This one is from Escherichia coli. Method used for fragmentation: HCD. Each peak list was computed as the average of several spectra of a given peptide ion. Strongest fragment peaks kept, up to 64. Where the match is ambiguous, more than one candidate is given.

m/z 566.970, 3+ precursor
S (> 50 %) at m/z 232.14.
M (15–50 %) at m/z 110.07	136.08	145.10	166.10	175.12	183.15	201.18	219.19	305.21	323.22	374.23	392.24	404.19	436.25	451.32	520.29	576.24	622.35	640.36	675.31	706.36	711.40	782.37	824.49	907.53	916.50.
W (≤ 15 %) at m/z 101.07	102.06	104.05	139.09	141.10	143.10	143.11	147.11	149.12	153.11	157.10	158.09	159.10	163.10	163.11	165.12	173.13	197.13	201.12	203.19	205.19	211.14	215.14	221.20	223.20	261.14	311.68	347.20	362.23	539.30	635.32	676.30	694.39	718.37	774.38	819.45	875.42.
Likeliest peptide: [+304.2054]-SFTALTVVGDGN[+0.9840]GR - 99%
Modified residues: an iTRAQ 8-plex tag on the N-terminus and deamidation on N12
Monoisotopic mass: 1697.8891 Da
Explained intensity: 40%
Protein match: Small ribosomal subunit protein uS5 (rpsE, P0A7W1)
Residues: 32-45
Residues whose order the peaks leave open: F2-T3, G9-D10, G11-N12
Peak identities:
175.12 → y1
232.14 → y2
404.19 → y4
576.24 → y6
675.31 → y7
774.38 → y8
875.42 → y9
392.24 → b1
640.36 → b3
711.40 → b4
824.49 → b5
158.09 → y1-NH3
622.35 → b3-H2O
907.53 → b6-H2O
305.21 → whole tag
676.30 → y7 13C